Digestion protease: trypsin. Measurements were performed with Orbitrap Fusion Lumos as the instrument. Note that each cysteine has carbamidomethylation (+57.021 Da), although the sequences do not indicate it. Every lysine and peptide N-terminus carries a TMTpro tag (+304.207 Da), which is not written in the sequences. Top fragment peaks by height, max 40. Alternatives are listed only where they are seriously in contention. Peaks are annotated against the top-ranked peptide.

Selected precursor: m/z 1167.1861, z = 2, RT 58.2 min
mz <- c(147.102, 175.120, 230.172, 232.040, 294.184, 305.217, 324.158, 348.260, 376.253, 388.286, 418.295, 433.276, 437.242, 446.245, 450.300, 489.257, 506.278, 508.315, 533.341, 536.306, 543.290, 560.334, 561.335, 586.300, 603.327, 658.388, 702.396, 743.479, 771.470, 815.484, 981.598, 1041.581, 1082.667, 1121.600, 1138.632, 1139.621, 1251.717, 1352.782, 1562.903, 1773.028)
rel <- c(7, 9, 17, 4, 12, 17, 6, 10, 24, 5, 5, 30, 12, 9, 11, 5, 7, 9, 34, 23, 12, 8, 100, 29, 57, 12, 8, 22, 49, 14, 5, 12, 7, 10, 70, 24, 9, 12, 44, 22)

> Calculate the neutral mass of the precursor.
2332.358 Da, found by subtracting 1.00728 from the m/z and multiplying the difference by 2.

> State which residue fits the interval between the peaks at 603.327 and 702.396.
The interval measures 99.069 and matches valine (V), residue mass 99.068.

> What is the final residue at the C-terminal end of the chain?
The residue is arginine (R).

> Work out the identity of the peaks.
ion	m/z
y1	175.12
y4	506.28
y5	603.33
y6	702.40
y7	815.48
y9	1041.58
y10	1138.63
y11	1251.72
y12	1352.78
y14	1562.90
y16	1773.03
b1	376.25
b2	433.28
b3	561.34
b4	658.39
b5	771.47
b7	981.60
b8	1082.67
y5-NH3	586.30
y10-NH3	1121.60
a1	348.26
a3	533.34
a5	743.48
internal-VPP	294.18
internal-PPE	324.16
internal-LPPE	437.24
tag ion	305.22

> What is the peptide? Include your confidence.
AGQPLPLTLPPELVPPSFR (prob. 0.99)

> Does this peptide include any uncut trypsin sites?
It has none.

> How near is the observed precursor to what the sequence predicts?
The calculated m/z comes out at 1167.1812, for an error of +4.2 ppm.

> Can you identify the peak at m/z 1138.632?
It is y10 at m/z 1138.632: the last 10 residues (PPELVPPSFR), charge 1+.